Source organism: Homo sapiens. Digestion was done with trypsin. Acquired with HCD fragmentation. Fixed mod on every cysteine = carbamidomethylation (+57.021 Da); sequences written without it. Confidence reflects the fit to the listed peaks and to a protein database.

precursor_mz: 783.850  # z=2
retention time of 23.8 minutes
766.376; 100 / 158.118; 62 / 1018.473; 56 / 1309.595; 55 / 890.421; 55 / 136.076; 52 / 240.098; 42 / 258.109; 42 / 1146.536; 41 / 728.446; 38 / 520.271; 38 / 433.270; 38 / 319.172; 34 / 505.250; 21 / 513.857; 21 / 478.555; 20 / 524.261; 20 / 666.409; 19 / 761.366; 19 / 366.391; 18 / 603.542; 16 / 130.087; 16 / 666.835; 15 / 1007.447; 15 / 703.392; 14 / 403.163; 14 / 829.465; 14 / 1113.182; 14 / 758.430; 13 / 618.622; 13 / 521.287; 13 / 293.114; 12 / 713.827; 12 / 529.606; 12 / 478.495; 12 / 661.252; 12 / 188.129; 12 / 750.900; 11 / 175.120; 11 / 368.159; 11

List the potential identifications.
EQYQQQ[+0.9840]QQWGSR
Assignment confidence: 0.95

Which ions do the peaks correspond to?
  136.076 imm Y
  175.120 y1
  240.098 b2-H2O
  258.109 b2
  319.172 y3
  403.163 b3-H2O
  505.250 y4
  761.366 y6
  890.421 y7
  1018.473 y8
  1146.536 y9
  1309.595 y10

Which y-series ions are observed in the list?
y1, y3, y4, y6, y7, y8, y9 and y10.

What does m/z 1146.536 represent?
mz=1146.536; ion=y9; description=the last 9 residues (QQQQQWGSR), charge 1+